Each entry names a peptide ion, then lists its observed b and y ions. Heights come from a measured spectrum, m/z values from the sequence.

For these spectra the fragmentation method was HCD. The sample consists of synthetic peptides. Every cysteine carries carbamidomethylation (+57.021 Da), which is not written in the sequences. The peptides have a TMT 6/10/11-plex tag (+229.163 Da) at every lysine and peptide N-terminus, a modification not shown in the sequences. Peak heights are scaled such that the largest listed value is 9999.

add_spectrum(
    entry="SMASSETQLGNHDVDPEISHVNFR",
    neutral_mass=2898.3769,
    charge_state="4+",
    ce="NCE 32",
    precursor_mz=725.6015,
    msms=[(1312.664,400,"y11"),(1221.598,400,"b10"),(1213.596,800,"y10"),(1164.577,600,"b9"),(1114.521,1000,"b19 2+"),(1098.569,2500,"y9"),(1071.005,700,"b18 2+"),(1051.493,1500,"b8"),(1014.463,3798,"b17 2+"),(1001.516,600,"y8"),(924.953,900,"y16 2+"),(923.434,1300,"b7"),(901.415,9999,"b15 2+"),(872.474,1700,"y7"),(868.411,1600,"y15 2+"),(843.901,1000,"b14 2+"),(839.900,400,"y14 2+"),(822.386,2700,"b6"),(794.367,1899,"b13 2+"),(782.879,800,"y13 2+"),(759.390,5400,"y6"),(736.854,900,"b12 2+"),(714.349,1400,"y12 2+"),(693.344,1300,"b5"),(672.358,2800,"y5"),(616.971,500,"y16 3+"),(607.302,600,"y10 2+"),(606.312,1000,"b4"),(579.276,1000,"y15 3+"),(560.269,400,"y14 3+"),(549.788,6498,"y9 2+"),(535.299,3100,"y4"),(522.255,600,"y13 3+"),(519.280,1000,"b3"),(501.262,300,"y8 2+"),(448.243,500,"b2"),(436.741,1200,"y7 2+"),(436.230,1600,"y3"),(380.198,1899,"y6 2+"),(336.682,2099,"y5 2+"),(175.119,1200,"y1")]
)

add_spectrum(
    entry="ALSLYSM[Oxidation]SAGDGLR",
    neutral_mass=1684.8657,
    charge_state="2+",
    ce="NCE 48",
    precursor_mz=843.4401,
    msms=[(864.503,400,"b6"),(777.471,800,"b5"),(675.342,500,"y7"),(614.407,2199,"b4"),(588.310,1200,"y6"),(517.273,300,"y5"),(501.323,5000,"b3"),(460.251,400,"y4"),(414.291,3601,"b2"),(345.224,9999,"y3"),(301.207,7597,"b1"),(288.203,500,"y2"),(175.119,6201,"y1")]
)

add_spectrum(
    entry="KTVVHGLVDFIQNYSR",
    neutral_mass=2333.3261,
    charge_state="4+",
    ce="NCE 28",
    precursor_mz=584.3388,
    msms=[(704.440,3332,"b9 2+"),(667.316,6664,"y5"),(518.985,3332,"b10 3+"),(469.962,9999,"b9 3+"),(398.597,3332,"b7 3+")]
)

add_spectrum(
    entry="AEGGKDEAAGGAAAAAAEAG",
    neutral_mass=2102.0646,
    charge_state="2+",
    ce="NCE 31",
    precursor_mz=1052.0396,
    msms=[(1685.886,100,"b15"),(1614.849,200,"b14"),(1543.812,200,"b13"),(1472.775,300,"b12"),(1401.737,100,"b11"),(1344.716,200,"b10"),(1287.694,500,"b9"),(1216.657,400,"b8"),(1145.620,300,"b7"),(1016.578,900,"b6"),(1014.524,2400,"b19 2+"),(979.005,6298,"b18 2+"),(914.484,6098,"b17 2+"),(901.551,100,"b5"),(878.965,9198,"b16 2+"),(843.447,9999,"b15 2+"),(807.928,8300,"b14 2+"),(772.409,4899,"b13 2+"),(736.891,2700,"b12 2+"),(701.372,800,"b11 2+"),(672.862,500,"b10 2+"),(560.267,100,"y7"),(489.230,200,"y6"),(430.250,700,"b2"),(418.193,100,"y5"),(347.156,100,"y4"),(301.207,400,"b1"),(276.119,200,"y3"),(147.076,100,"y2")]
)